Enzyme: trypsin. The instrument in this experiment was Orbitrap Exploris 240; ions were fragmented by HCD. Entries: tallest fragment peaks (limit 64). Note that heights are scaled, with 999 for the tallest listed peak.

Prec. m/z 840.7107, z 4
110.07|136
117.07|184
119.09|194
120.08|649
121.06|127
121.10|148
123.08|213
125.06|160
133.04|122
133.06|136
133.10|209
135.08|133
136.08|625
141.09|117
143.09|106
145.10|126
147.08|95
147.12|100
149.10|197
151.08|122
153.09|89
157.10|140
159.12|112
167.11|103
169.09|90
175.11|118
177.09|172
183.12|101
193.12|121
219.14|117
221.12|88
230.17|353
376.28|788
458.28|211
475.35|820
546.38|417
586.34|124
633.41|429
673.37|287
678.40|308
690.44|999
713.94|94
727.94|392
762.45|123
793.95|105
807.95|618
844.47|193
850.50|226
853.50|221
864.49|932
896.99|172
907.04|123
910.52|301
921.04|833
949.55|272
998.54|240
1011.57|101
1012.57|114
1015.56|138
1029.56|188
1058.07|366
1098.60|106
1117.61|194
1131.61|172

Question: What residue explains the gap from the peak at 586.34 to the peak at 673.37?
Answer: The two peaks differ by 87.03; this matches serine (S), residue mass 87.03.

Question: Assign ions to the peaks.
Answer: imm. F at 120.08 | imm. C(cam) at 133.04 | imm. Y at 136.08 | cleaved tag at 230.17 | y1 at 376.28 | b2 at 458.28 | y2 at 475.35 | y3 at 546.38 | b4 at 586.34 | y4 at 633.41 | b5 at 673.37 | b9(2+) at 678.40 | y5 at 690.44 | b10(2+) at 727.94 | b11(2+) at 807.95 | y6 at 853.50 | b12(2+) at 864.49 | y7 at 910.52 | b13(2+) at 921.04 | b14(2+) at 949.55 | b8 at 998.54 | y8 at 1011.57 | y8 iso1 at 1012.57 | b15(2+) at 1029.56 | b16(2+) at 1058.07 | y9 at 1098.60 | b17(2+) at 1131.61

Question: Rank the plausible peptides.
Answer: [TMT6plex]-IDGASPLDK[TMT6plex]VC[Carbamidomethyl]LIGC[Carbamidomethyl]GFSTGYGSAVK[TMT6plex] (prob. 99%)

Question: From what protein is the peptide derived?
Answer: Alcohol dehydrogenase 1 (Adh1, P00329), residues 161 to 186.

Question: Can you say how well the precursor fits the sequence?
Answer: The computed m/z is 840.7041; the error is therefore +7.8 ppm.

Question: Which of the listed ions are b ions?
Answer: b2, b4, b5, b8, b9, b10, b11, b12, b13, b14, b15, b16 and b17.